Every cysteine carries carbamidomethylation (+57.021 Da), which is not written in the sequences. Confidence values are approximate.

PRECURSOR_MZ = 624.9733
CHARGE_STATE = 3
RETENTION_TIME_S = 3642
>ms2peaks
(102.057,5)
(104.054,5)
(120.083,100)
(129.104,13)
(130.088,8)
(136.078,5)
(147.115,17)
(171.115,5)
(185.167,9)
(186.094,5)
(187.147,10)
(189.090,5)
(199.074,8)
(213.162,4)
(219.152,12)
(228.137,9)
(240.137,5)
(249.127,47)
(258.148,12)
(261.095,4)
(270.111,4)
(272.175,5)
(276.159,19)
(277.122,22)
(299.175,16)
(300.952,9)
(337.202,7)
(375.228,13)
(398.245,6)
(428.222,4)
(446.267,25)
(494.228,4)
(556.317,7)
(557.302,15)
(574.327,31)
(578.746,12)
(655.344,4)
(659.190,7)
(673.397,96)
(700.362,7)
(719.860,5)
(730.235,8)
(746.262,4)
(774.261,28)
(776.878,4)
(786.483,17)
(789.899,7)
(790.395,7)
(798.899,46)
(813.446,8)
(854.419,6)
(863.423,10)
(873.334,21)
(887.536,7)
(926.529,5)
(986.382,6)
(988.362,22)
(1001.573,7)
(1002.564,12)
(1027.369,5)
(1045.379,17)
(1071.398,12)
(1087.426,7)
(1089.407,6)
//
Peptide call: FEGTEDAVDTIVQAVEK plus a sodium ion in place of a proton (+21.982 Da), site not determined
How sure: highly likely
Protein's organism: Carnobacterium maltaromaticum
Assigned peaks:
| m/z | ion |
|---|---|
| 120.083 | imm(F) |
| 673.397 | y6 |
| 249.127 | a2 |
| 798.899 | y15^2+ |
| 574.327 | y5 |
| 446.267 | y4 |
| 277.122 | b2 |
| 276.159 | y2 |
| 786.483 | y7 |
| 147.115 | y1 |
| 299.175 | int VQA |
| 557.302 | y5-NH3 |
| 375.228 | y3 |
| 129.104 | y1-H2O |
| 1002.564 | y9 |
| 258.148 | y2-H2O |
| 863.423 | y16^2+ |
| 228.137 | int VQ |
| 185.167 | int IV-CO |
| 130.088 | y1-NH3 |
| 337.202 | y6^2+ |
| 790.395 | y15-H2O^2+ isotope |
| 1087.426 | b10 |
| 887.536 | y8 |
| 556.317 | y5-H2O |
| 789.899 | y15-H2O^2+ |
| 854.419 | y16-H2O^2+ |
| 398.245 | int VQAV |
| 986.382 | b9 |
| 171.115 | int AV |
| 102.057 | imm(E) |
| 719.860 | y13^2+ |
| 213.162 | int IV |
| 655.344 | y12^2+ |
| 428.222 | int QAVE |

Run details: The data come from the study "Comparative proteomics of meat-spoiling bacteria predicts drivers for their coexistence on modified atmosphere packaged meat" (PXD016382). Sample details: material: bacterial cells; medium: meat simulation medium; time: exponential growth phase. Cleaved with trypsin. Spectra were recorded on Q Exactive HF-X using HCD fragmentation.